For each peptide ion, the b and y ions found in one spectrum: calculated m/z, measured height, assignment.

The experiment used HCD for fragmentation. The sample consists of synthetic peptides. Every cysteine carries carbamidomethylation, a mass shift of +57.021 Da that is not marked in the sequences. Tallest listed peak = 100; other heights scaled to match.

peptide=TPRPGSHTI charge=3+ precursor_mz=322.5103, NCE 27
	367.191 100% (b7++)
	432.738 94% (y8++)
	233.150 46% (y2)
	611.315 19% (y6)
	132.102 15% (y1)
	596.315 11% (b6)
	384.212 10% (y7++)
	417.714 6% (b8++)
	306.161 6% (y6++)
	370.208 4% (y3)
	733.374 4% (b7)
	514.262 3% (y5)
	178.108 3% (b3++)
	355.209 2% (b3)
	767.416 2% (y7)
	457.241 2% (y4)
	199.108 1% (b2)

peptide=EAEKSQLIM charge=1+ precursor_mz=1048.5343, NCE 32
	786.399 100% (b7)
	673.315 92% (b6)
	545.257 60% (b5)
	899.483 53% (b8)
	458.225 36% (b4)
	719.412 32% (y6)
	330.130 24% (b3)
	201.087 24% (b2)

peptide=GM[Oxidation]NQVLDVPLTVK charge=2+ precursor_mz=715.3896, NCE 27
	884.545 100% (y8)
	557.366 62% (y5)
	983.614 48% (y9)
	771.461 41% (y7)
	656.434 24% (y6)
	546.234 20% (b5)
	205.064 20% (b2)
	447.166 20% (b4)
	1225.715 13% (y11)
	319.107 10% (b3)
	347.229 10% (y3)
	873.413 8% (b8)
	1111.672 7% (y10)
	147.113 6% (y1)
	246.181 6% (y2)
	659.318 5% (b6)
	613.361 4% (y11++)
	774.345 3% (b7)
	460.313 2% (y4)
	1283.666 1% (b12)
	1184.598 1% (b11)
	686.879 1% (y12++)
	556.340 1% (y10++)
	1083.550 1% (b10)
	492.310 1% (y9++)

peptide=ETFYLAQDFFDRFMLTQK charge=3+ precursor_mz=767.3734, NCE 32
	823.903 100% (y13++)
	880.445 69% (y14++)
	961.977 36% (y15++)
	788.385 27% (y12++)
	1035.511 18% (y16++)
	376.219 17% (y3)
	231.098 13% (b2)
	666.842 10% (y10++)
	147.113 10% (y1)
	378.166 10% (b3)
	724.356 10% (y11++)
	489.303 9% (y4)
	275.171 9% (y2)
	923.513 6% (y7)
	725.350 4% (b6)
	1185.609 4% (y9)
	541.229 3% (b4)
	1447.704 3% (y11)
	620.344 3% (y5)
	1038.540 3% (y8)
	593.308 2% (y9++)
	1332.677 2% (y10)
	1086.035 2% (y17++)
	462.260 1% (y7++)
	654.313 1% (b5)
	1646.800 1% (y13)
	519.774 1% (y8++)

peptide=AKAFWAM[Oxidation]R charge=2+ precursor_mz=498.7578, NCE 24
	797.376 100% (y6)
	200.139 42% (b2)
	726.339 36% (y5)
	579.271 22% (y4)
	463.239 17% (y7++)
	271.176 12% (b3)
	393.191 10% (y3)
	418.245 5% (b4)
	604.324 4% (b5)
	175.119 2% (y1)
	322.154 2% (y2)
	822.397 1% (b7)
	675.361 1% (b6)

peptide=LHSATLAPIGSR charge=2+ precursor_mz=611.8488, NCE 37
	972.547 100% (y10)
	251.150 75% (b2)
	885.515 32% (y9)
	814.478 20% (y8)
	529.309 18% (y5)
	600.346 15% (y6)
	713.430 12% (y7)
	338.182 11% (b3)
	555.307 9% (y11++)
	175.119 6% (y1)
	319.172 3% (y3)
	510.267 2% (b5)
	409.219 1% (b4)
	623.351 1% (b6)
	694.388 1% (b7)
	1109.606 1% (y11)
	432.257 1% (y4)
	357.219 1% (y7++)
	262.151 1% (y2)

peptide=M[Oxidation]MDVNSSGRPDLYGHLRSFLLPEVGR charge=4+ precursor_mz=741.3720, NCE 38
	895.468 100% (y24+++)
	824.103 62% (y22+++)
	175.119 60% (y1)
	331.209 58% (y3)
	857.126 52% (y23+++)
	878.996 50% (y15++)
	557.304 47% (y5)
	279.083 43% (b2)
	394.110 41% (b3)
	985.036 38% (y17++)
	1017.573 25% (y9)
	786.089 23% (y21+++)
	939.148 15% (y25+++)
	670.388 14% (y6)
	757.078 14% (y20+++)
	822.454 12% (y14++)
	936.510 11% (y16++)
	712.412 11% (y12++)
	740.923 10% (y13++)
	783.472 10% (y7)
	930.541 7% (y8)
	279.156 7% (y5++)
	728.068 7% (y19+++)
	232.140 6% (y2)
	460.251 4% (y4)